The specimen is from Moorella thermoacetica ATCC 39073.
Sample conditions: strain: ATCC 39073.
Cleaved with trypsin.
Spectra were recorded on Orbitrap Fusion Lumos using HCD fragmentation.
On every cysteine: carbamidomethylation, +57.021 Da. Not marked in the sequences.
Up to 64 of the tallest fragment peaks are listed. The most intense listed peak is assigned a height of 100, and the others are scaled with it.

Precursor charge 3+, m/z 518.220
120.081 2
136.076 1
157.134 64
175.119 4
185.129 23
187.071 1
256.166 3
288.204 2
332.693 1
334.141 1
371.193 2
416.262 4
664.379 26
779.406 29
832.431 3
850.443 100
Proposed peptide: unassigned
Precursor neutral mass: 1551.638 Da